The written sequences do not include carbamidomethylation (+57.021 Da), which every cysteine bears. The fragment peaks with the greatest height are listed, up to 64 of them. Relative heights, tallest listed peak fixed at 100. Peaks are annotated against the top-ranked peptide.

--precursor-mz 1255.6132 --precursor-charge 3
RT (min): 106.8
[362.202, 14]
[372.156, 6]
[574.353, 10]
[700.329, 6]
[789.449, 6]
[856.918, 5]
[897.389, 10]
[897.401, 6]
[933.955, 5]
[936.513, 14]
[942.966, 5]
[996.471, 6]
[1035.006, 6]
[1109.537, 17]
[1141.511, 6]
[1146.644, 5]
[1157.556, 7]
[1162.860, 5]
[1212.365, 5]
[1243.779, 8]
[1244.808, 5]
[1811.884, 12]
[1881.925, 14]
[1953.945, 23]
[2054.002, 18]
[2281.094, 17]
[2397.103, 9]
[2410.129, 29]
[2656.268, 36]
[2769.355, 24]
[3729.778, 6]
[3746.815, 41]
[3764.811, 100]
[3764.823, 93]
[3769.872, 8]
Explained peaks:
362.202 → y3
574.353 → y5
789.449 → y7
936.513 → y8
1881.925 → y19
2281.094 → y23
2410.129 → y24
2656.268 → y26
2769.355 → y27
372.156 → b3
897.389 → b8
996.471 → b9
1109.537 → b10
2054.002 → b19
2397.103 → b23-NH3
3764.811 → parent
Best candidate: NQEPEDALVLFVEDVNAAVDGSTDGGSVFSQLVQSK (confidence 90%)
Modified residues: none | Formula: C162H254N42O61 | Error: +3.0 ppm | Matched intensity: 56% | Backbone bonds with an ion: 12 of 35 | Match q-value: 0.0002 | From protein: Capsid and scaffold protein (A0A6M4B771) | Order not shown by the fragments: N1-E3, P4-L8, F11-V12, D14-A17, A18-V19, D20-V28, S30-Q31, L32-V33, Q34-K36

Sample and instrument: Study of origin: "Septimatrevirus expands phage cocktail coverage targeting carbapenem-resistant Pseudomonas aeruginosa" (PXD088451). The protease here was trypsin. Which instrument? timsTOF HT.